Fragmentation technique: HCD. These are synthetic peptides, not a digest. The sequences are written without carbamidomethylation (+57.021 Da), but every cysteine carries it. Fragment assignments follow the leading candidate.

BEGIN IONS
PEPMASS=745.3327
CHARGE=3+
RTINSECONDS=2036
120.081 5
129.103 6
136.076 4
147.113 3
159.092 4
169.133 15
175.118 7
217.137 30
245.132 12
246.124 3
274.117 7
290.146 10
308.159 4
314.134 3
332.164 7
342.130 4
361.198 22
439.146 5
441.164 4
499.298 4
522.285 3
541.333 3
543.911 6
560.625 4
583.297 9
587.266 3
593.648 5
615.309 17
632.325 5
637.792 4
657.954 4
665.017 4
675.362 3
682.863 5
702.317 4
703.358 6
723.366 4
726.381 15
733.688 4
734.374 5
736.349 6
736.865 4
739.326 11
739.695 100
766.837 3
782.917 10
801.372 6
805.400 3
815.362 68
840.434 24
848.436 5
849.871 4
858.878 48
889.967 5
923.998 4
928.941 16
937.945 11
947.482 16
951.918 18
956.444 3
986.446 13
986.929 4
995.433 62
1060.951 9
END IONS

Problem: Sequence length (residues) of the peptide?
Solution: 19 residues.

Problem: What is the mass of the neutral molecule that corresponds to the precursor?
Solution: The calculation (m/z − 1.00728) × 3 returns 2232.976 Da.

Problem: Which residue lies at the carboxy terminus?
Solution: R, arginine.

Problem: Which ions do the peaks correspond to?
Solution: W immonium 159.092, y1 175.118, a2 217.137, b2 245.132, SW-CO internal 246.124, SW internal 274.117, y2 290.146, y5++ 308.159, SPE internal 314.134, b3 332.164, b5-H2O 587.266, y5 615.309, y11++ 637.792, prec-H2O+++ 739.326, y13++ 766.837, y7 801.372, y14++ 815.362, b15-H2O++ 849.871, b15++ 858.878, y16++ 951.918, y9 986.446, y17-NH3++ 986.929, y17++ 995.433, y18++ 1060.951

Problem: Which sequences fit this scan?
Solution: LMSWSPEECKGQGEPLDDR (confident)

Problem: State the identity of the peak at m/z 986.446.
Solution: Peak at m/z 986.446, assigned y9: the last 9 residues (GQGEPLDDR), charge 1+.

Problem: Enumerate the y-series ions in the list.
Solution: y1, y2, y5, y7, y9, y11, y13, y14, y16, y17 and y18.

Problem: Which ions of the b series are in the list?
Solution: b2, b3 and b15.